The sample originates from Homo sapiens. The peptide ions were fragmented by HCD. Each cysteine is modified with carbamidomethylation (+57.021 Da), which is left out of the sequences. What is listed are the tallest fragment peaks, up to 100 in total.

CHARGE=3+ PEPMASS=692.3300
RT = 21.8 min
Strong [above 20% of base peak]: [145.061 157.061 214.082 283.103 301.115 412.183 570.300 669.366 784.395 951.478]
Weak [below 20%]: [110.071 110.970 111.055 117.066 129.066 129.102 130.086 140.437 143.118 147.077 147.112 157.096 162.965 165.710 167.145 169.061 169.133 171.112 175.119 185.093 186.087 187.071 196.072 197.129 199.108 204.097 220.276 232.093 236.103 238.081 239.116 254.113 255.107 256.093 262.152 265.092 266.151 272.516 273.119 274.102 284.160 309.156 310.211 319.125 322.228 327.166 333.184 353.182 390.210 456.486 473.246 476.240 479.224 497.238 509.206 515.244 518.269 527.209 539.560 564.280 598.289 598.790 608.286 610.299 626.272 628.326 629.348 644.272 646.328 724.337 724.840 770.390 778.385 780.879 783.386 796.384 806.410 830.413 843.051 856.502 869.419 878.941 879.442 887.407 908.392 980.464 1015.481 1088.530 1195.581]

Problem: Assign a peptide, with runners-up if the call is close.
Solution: {"SGSSPVLEETHPAHQQGASR": "very likely, 90%"}

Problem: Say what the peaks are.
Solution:
- y1, 175.12
- y2, 262.15
- y3, 333.18
- y4, 390.21
- y5, 518.27
- y6, 646.33
- y7, 783.39
- y9, 951.48
- y9++, 476.24
- y10, 1088.53
- y13++, 724.34
- y14++, 780.88
- y15++, 830.41
- y16++, 878.94
- b2, 145.06
- b3, 232.09
- b4, 319.13
- b6, 515.24
- b7, 628.33
- b3-H2O, 214.08
- b4-H2O, 301.12
- b6-H2O, 497.24
- a2, 117.07
- a3, 204.10
- int(SPV-H2O), 266.15
- int(SPV), 284.16
- int(PVL), 310.21
- imm(H), 110.07
- y13++ 13C, 724.84
- y16++ 13C, 879.44

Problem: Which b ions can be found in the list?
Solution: b2, b3, b4, b6 and b7.